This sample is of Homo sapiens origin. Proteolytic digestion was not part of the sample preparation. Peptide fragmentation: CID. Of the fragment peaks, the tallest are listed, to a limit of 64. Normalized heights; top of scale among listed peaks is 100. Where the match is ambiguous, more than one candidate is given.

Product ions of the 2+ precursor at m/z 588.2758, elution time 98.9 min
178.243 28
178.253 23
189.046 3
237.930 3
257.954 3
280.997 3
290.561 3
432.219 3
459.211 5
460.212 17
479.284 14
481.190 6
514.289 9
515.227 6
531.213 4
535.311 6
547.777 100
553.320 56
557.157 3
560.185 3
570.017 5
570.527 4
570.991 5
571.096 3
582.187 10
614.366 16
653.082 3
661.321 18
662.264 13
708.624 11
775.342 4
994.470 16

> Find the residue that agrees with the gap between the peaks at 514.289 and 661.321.
The separation is 147.032, consistent with methionine (M) with oxidation at residue mass 147.035.

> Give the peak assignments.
[(515.227, "y3 +WFY"), (662.264, "y4 +M[Oxidation]"), (775.342, "y5 +L"), (514.289, "b5"), (661.321, "b6 +M[Oxidation]"), (994.470, "b8 +WF")]

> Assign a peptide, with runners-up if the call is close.
- ATEVLM[Oxidation]WFY [99%]

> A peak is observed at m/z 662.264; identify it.
The ion y4 gives the peak at m/z 662.264; it corresponds to the last 4 residues (MWFY), charge 1+.

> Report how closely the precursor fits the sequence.
The computed m/z is 588.2757; the error is therefore +0.1 ppm.